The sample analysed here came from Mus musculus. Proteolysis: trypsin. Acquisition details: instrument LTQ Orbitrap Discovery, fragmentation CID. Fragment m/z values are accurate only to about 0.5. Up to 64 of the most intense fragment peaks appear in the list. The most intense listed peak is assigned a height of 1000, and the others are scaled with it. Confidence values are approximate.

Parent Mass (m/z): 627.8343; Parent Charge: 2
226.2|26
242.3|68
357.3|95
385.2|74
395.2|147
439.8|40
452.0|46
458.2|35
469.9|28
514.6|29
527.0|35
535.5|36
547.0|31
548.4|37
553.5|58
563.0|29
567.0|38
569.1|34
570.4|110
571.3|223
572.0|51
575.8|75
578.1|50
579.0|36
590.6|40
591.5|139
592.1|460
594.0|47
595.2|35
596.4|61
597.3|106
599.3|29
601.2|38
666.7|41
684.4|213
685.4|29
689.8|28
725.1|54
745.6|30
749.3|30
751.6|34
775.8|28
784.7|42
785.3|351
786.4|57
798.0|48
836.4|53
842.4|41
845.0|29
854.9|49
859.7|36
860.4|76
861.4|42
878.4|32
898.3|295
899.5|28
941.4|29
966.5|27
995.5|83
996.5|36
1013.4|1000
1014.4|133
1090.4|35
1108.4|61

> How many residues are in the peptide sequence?
Length: 11 residues.

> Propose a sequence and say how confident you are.
#1 LKDLTSSDTFK (99%)

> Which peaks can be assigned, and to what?
b2 242.3
b3 357.3
y3 395.2
b5-H2O 553.5
b5 571.3
y5 597.3
y6 684.4
y6 13C 685.4
b7 745.6
y7 785.3
y7 13C 786.4
b8-H2O 842.4
b8 860.4
b8 13C 861.4
y8 898.3
y9-H2O 995.5
y9 1013.4
y9 13C 1014.4

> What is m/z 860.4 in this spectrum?
The ion at m/z 860.4 is b8, corresponding to the first 8 residues (LKDLTSSD), charge 1+.